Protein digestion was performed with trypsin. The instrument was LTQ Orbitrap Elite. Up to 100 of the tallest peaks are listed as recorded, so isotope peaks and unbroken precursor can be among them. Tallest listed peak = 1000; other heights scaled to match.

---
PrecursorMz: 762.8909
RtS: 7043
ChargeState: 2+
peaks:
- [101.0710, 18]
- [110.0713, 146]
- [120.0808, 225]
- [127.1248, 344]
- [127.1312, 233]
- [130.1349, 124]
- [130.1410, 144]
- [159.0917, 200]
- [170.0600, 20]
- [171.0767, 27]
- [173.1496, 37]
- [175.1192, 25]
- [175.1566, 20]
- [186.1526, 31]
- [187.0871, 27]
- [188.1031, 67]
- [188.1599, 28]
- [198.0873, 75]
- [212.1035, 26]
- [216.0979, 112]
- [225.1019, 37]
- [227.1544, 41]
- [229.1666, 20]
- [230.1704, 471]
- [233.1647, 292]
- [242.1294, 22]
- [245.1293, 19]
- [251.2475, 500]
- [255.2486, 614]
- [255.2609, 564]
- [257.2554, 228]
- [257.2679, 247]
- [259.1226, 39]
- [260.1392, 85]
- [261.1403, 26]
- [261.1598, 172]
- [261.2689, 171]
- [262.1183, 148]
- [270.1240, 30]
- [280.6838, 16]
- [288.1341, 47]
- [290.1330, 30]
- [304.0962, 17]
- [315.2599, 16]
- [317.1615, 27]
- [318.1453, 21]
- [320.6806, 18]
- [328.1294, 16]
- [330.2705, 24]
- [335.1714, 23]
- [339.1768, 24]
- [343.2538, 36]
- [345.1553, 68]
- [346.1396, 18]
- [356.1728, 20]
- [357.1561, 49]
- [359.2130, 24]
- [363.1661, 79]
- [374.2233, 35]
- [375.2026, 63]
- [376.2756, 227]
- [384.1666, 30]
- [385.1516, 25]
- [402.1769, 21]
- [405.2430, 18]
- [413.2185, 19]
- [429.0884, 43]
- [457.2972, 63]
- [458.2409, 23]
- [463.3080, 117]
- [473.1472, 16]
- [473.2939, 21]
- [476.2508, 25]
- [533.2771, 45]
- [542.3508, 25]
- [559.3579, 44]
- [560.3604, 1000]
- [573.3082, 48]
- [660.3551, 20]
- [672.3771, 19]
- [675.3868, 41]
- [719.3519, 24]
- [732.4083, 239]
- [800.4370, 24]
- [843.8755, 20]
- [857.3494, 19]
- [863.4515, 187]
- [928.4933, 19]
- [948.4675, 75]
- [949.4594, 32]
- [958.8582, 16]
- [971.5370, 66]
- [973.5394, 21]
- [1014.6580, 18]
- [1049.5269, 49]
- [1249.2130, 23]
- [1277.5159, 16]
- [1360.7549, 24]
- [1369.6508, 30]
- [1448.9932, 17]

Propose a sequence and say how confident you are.
IFNTWMGDPSK[TMT6plex]
Confidence in the match: 0.99
Lower-ranked matches: none in contention

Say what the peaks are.
120.0808 (Imm-F) | 127.1248 (reporter) | 127.1312 (reporter) | 130.1349 (reporter) | 130.1410 (reporter) | 159.0917 (Imm-W) | 230.1704 (whole tag) | 233.1647 (a_2) | 261.1598 (b_2) | 304.0962 (MGD internal) | 345.1553 (FNT-H2O internal) | 363.1661 (FNT internal) | 375.2026 (b_3) | 376.2756 (y_1) | 384.1666 (NTW-H2O internal) | 402.1769 (NTW internal) | 458.2409 (b_4-H2O) | 463.3080 (y_2) | 476.2508 (b_4) | 542.3508 (y_3-H2O) | 560.3604 (y_3) | 675.3868 (y_4) | 732.4083 (y_5) | 863.4515 (y_6) | 1049.5269 (y_7)

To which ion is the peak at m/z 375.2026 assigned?
The signal at m/z 375.2026 corresponds to b_3, namely the first 3 residues (IFN), charge 1+.

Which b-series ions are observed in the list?
b2, b3 and b4.

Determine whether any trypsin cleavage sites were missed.
None were missed.

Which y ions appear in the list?
y1, y2, y3, y4, y5, y6 and y7.